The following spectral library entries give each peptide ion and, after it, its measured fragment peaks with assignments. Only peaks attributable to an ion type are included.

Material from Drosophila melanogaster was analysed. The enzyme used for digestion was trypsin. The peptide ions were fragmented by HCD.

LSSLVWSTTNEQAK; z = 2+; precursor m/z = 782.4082
1163.573: 24.1 (y(10)),
1064.505: 100.0 (y(9)),
878.425: 61.0 (y(8)),
791.392: 15.6 (y(7)),
690.347: 11.5 (y(6)),
589.297: 14.0 (y(5)),
482.299: 6.8 (b(5)-H2O),
457.244: 5.2 (y(4)-H2O),
401.241: 6.6 (b(4)),
387.225: 15.1 (int SSLV),
383.230: 18.1 (b(4)-H2O),
373.247: 11.8 (a(4)),
346.211: 9.2 (y(3)),
329.183: 6.1 (y(3)-NH3),
300.193: 7.0 (int SLV),
288.156: 23.2 (b(3)),
282.182: 5.6 (int SLV-H2O),
270.146: 47.1 (b(3)-H2O),
218.151: 5.6 (y(2)),
201.124: 26.4 (b(2)),
183.114: 10.1 (b(2)-H2O),
173.129: 12.3 (a(2)),
159.093: 7.6 (imm W),
147.113: 17.8 (y(1)),
130.087: 10.3 (y(1)-NH3),
129.103: 36.5 (y(1)-H2O),
101.072: 4.3 (imm Q)
How sure: confident

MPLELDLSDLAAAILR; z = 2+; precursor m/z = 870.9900
1512.861: 18.0 (y(14)),
1399.784: 39.5 (y(13)),
1270.741: 69.4 (y(12)),
1157.656: 100.0 (y(11)),
1042.635: 58.7 (y(10)),
929.547: 69.4 (y(9)),
842.514: 32.2 (y(8)),
805.471: 6.1 (y(15)^2),
727.487: 31.5 (y(7)),
699.340: 22.5 (b(6)),
614.404: 14.9 (y(6)),
584.310: 7.1 (b(5)),
568.301: 13.1 (int PLELD),
556.321: 11.0 (a(5)),
543.363: 11.7 (y(5)),
472.327: 7.8 (y(4)),
471.230: 52.2 (b(4)),
453.273: 22.5 (int PLEL),
443.235: 12.2 (a(4)),
342.186: 63.7 (b(3)),
340.188: 55.8 (int PLE),
324.176: 7.8 (b(3)-H2O),
288.204: 7.2 (y(2)),
243.135: 13.1 (int LE),
229.120: 7.7 (int LD),
229.102: 17.4 (b(2)),
215.140: 12.7 (int LE-CO),
211.145: 28.4 (int PL),
201.124: 9.1 (int LS),
201.106: 26.8 (a(2)),
183.150: 32.9 (int PL-CO),
175.120: 20.8 (y(1)),
104.054: 31.5 (imm M)
How sure: confident